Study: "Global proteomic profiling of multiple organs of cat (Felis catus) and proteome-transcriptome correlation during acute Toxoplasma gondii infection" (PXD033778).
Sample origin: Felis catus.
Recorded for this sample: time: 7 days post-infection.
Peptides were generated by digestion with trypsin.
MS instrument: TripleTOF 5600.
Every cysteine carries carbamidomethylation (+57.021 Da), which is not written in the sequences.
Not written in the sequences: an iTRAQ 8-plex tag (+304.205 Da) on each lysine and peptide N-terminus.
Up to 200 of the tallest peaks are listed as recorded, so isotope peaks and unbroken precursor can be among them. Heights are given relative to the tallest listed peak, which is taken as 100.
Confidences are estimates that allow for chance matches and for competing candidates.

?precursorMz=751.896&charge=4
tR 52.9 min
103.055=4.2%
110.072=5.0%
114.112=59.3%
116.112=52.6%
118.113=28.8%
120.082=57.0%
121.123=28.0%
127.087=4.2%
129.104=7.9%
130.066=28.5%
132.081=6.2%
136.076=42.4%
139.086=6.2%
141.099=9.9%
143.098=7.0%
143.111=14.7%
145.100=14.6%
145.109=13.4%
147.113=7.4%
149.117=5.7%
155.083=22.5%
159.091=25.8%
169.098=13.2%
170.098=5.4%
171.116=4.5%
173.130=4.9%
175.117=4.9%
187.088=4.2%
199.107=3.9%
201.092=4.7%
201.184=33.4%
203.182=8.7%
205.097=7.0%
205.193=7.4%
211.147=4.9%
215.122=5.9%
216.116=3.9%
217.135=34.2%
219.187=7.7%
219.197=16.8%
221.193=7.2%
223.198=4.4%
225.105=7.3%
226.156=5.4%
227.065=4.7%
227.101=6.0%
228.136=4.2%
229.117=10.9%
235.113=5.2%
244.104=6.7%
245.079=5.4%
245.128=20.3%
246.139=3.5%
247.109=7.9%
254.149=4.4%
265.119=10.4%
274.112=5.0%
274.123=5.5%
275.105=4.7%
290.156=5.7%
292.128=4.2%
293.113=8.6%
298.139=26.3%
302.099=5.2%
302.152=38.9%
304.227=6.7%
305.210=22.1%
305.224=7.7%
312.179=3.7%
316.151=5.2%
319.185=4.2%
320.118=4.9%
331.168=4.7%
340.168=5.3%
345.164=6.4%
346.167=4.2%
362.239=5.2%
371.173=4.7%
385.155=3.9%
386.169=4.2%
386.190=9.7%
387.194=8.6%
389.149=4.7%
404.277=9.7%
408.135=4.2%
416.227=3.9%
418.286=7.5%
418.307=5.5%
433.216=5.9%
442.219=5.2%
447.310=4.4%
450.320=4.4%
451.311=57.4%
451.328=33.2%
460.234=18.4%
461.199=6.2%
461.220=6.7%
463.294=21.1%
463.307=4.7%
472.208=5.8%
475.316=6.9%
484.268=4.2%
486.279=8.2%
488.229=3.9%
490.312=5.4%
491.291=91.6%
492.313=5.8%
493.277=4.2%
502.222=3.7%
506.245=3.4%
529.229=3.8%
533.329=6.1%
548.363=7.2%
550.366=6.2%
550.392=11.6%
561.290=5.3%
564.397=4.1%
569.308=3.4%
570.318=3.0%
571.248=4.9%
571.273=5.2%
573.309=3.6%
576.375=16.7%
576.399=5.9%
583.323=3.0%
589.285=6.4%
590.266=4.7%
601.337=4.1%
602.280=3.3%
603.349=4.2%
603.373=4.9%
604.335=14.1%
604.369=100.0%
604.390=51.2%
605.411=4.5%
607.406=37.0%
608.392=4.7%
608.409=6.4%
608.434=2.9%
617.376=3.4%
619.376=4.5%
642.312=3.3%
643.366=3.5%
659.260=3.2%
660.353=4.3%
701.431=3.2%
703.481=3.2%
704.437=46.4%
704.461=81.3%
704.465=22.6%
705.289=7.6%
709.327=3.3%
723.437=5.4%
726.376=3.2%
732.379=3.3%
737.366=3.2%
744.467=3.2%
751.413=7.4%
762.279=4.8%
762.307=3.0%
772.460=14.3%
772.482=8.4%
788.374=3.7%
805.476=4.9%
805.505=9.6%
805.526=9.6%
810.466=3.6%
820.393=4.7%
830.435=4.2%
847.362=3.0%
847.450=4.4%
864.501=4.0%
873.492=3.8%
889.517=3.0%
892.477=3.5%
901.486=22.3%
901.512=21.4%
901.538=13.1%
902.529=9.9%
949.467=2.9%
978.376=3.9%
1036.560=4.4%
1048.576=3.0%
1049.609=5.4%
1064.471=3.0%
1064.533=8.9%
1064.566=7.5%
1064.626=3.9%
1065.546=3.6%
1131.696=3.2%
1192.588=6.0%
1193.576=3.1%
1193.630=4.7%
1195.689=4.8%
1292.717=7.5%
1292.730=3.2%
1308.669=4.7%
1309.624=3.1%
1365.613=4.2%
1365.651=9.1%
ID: WLPAEYEDGFSLPFGWTPGVK
Reliability: confident
Next best: none
Modified residues: only the fixed ones
Elemental formula: C131[13C]14H206N30[15N]2O37
Monoisotopic mass: 3003.5632 Da
Explained intensity: 39%
Backbone bonds with an ion: 15 of 20
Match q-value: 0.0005
Measured neutral mass: 3003.555 Da
Matched peaks:
| m/z | ion |
|---|---|
| 604.37 | b2 |
| 491.29 | b1 |
| 704.46 | y4 |
| 114.11 | reporter |
| 451.31 | y1 |
| 116.11 | reporter |
| 136.08 | imm(Y) |
| 607.41 | y3 |
| 118.11 | reporter |
| 121.12 | reporter |
| 298.14 | PAE internal |
| 159.09 | imm(W) |
| 305.21 | whole tag |
| 901.51 | b5 |
| 463.29 | a1 |
| 576.38 | a2 |
| 772.46 | b4 |
| 550.39 | y2 |
| 805.51 | y5 |
| 1365.65 | b9 |
| 1292.72 | y9 |
| 1064.57 | b6 |
| 608.41 | y3 M+1 |
| 461.20 | PAEY internal |
| 1192.59 | y19-17(2+) |
| 302.10 | EDG internal |
| 1195.69 | y8 |
| 1193.63 | b7 |
| 254.15 | PGV internal |
| 292.13 | GFS internal |
| 488.23 | PFGW internal |
| 701.43 | b3 |
| 744.47 | a4 |